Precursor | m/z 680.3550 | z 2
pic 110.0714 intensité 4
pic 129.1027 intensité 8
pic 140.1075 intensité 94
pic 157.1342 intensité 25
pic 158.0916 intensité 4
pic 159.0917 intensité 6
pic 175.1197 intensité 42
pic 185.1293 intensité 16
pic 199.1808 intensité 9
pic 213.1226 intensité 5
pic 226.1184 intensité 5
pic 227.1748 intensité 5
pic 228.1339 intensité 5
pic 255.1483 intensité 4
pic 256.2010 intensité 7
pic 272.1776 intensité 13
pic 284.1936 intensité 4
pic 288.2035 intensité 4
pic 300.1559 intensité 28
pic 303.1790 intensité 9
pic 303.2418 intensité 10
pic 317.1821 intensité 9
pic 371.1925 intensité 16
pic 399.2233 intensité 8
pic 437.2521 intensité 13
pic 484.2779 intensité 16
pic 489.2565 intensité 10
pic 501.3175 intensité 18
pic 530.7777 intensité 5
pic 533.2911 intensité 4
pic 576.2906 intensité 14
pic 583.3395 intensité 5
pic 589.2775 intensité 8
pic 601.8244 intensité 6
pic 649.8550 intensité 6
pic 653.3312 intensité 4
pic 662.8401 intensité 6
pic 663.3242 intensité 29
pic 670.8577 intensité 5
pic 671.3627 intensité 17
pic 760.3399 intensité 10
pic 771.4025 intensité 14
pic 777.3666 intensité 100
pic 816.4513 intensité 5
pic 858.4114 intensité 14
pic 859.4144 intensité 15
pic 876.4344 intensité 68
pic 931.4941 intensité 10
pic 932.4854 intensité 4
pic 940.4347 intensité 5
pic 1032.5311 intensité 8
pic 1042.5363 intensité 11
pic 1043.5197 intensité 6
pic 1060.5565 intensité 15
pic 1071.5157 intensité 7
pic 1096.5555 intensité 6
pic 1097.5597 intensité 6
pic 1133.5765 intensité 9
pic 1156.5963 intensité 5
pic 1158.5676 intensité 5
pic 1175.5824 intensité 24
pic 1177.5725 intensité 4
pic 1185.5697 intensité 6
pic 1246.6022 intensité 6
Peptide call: LADK(prop)VNSSWQR, fairly high
Chemical formula: C59H94N18O19
Calculated mass: 1358.6943 Da
Share of listed intensity explained: 56%
Backbone bonds with an ion: 9 of 10
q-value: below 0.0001
Protein match: Pyridoxal phosphate homeostasis protein (PLPBP, O94903)
Protein positions: 122-132
Order not fixed by the main ion series: L1-A2
What each peak is: 777.3666 [y6] | 876.4344 [y7] | 175.1197 [y1] | 663.3242 [y5] | 300.1559 [b3] | 157.1342 [a2] | 1175.5824 [y9] | 484.2779 [b4] | 371.1925 [int(ADK(prop))] | 185.1293 [b2] | 1060.5565 [y8] | 859.4144 [y7-NH3] | 576.2906 [y4] | 1042.5363 [y8-H2O] | 760.3399 [y6-NH3] | 489.2565 [y3] | 303.1790 [y2] | 399.2233 [int(DK(prop)V)] | 159.0917 [immonium W] | 1043.5197 [y8-NH3] | 1158.5676 [y9-NH3] | 530.7777 [y8^2] | 583.3395 [b5] | 158.0916 [y1-NH3]

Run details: Organism of origin: Homo sapiens. Total extracts run on SDS-PAGE; histone and SNAP-H3.3 bands excised, propionylated, trypsin digested, C8 StageTip cleaned; C18 nanoLC 50-min gradient, Q Exactive HF DDA top10. Recorded for this sample: strain: U2OS; material: cells (histone gel bands from total extract). Digested with trypsin. Instrument = Q Exactive HF; fragmentation = HCD.